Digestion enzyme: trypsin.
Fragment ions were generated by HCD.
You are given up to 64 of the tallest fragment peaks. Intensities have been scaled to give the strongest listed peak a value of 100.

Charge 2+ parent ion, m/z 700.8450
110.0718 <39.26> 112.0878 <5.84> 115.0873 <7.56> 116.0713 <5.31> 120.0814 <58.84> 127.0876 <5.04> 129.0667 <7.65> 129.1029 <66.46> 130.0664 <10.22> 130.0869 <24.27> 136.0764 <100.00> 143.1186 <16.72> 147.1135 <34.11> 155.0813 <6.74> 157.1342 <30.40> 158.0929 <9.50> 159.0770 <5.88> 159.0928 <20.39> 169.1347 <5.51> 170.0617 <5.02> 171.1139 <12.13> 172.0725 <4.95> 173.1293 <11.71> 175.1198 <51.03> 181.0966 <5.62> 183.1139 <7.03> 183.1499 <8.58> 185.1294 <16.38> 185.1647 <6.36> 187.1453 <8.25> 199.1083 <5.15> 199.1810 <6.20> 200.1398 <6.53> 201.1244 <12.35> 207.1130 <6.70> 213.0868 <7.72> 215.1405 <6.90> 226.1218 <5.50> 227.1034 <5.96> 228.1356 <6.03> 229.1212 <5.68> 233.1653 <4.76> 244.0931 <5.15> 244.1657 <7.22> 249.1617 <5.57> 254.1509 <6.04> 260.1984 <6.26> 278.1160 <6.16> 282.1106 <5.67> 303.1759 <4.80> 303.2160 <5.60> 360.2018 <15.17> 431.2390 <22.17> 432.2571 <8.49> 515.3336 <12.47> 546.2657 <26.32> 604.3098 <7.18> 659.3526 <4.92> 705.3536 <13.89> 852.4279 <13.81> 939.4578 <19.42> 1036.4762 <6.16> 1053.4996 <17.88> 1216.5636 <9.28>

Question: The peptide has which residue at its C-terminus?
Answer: R = arginine.

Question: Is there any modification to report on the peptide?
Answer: Modifications to report: none.

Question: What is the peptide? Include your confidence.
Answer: ALYNSFTGDEKR (99%)

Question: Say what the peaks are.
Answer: 112.09 = Imm-R-NH3, 120.08 = Imm-F, 136.08 = Imm-Y, 157.13 = a2, 158.09 = y1-NH3, 159.08 = int(TG), 175.12 = y1, 185.13 = b2, 278.12 = int(YN), 303.22 = y2, 432.26 = y3, 604.31 = y5, 705.35 = y6, 852.43 = y7, 939.46 = y8, 1036.48 = y9-NH3, 1053.50 = y9, 1216.56 = y10